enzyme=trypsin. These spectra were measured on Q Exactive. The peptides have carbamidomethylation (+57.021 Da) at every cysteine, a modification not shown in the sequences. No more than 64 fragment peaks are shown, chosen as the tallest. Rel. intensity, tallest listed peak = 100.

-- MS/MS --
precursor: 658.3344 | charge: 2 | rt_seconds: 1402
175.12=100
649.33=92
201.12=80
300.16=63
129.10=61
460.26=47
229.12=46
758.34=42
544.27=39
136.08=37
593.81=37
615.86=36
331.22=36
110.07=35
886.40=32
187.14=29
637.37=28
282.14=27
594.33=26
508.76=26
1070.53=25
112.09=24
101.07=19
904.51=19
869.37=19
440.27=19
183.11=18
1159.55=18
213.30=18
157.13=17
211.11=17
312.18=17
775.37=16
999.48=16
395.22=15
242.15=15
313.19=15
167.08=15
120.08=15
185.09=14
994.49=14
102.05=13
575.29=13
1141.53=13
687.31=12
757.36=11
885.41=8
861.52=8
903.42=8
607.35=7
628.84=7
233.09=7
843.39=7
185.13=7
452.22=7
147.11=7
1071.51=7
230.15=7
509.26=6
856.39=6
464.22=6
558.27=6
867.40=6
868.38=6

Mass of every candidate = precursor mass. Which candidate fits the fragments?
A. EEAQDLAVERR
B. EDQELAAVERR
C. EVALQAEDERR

EVALQAEDERR, choice C.

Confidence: 99%
Peak identities: {"175.12": "y1+", "331.22": "y2+", "460.26": "y3+", "575.29": "y4+", "775.37": "y6+", "903.42": "y7+", "452.22": "y7++", "508.76": "y8++", "544.27": "y9++", "593.81": "y10++", "229.12": "b2+", "300.16": "b3+", "558.27": "y4-NH3+", "687.31": "y5-NH3+", "757.36": "y6-H2O+", "758.34": "y6-NH3+", "885.41": "y7-H2O+", "886.40": "y7-NH3+", "999.48": "y8-NH3+", "1070.53": "y9-NH3+", "211.11": "b2-H2O+", "282.14": "b3-H2O+", "594.33": "b6-H2O+", "102.05": "a1+", "201.12": "a2+", "649.33": "p-H2O++", "157.13": "int. AL-CO", "185.13": "int. AL", "242.15": "int. LQ", "313.19": "int. ALQ", "101.07": "imm(Q)", "112.09": "imm(R-NH3)"}